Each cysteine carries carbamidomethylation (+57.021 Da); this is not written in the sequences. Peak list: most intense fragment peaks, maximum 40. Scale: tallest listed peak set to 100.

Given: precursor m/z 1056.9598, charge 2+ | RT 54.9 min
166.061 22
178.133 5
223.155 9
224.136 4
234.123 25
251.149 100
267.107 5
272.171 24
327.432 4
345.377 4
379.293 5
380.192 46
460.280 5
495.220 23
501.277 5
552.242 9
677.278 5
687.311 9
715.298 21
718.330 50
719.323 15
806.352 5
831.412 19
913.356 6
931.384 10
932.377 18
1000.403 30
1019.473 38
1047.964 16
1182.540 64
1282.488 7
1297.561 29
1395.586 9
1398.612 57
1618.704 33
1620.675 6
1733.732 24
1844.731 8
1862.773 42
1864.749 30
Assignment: LHEDGYTDYGMIGCTQPR (99%)
Mass error: +0.5 ppm
Share of listed intensity explained: 81%
From protein: Pre-mRNA-splicing factor ATP-dependent RNA helicase PRP16 (DHX38, Q92620)
Protein positions: 569-586
Neutral mass: 2111.905 Da
Stretches of unproven order: G10-M11, G13-C14, T15-Q16, P17-R18
Peak identities: a2 = 223.155 | b2 = 251.149 | int(HE) = 267.107 | y2 = 272.171 | b3 = 380.192 | b4 = 495.220 | y4 = 501.277 | b5 = 552.242 | a6 = 687.311 | b6 = 715.298 | y6 = 718.330 | y7 = 831.412 | b8-H2O = 913.356 | b8 = 931.384 | y17++ = 1000.403 | y9 = 1019.473 | prec-H2O++ = 1047.964 | y10 = 1182.540 | b11 = 1282.488 | y11 = 1297.561 | b12 = 1395.586 | y12 = 1398.612 | y14 = 1618.704 | y15 = 1733.732 | y16 = 1862.773

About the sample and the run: This one is from Homo sapiens. Experimental condition: strain: K562; treatment: none (nuclear proteome); extract: nuclear extract, FASP digest; method: label-free, SAX fractionation; fraction: SAX pH 4. Ion dissociation was performed by HCD.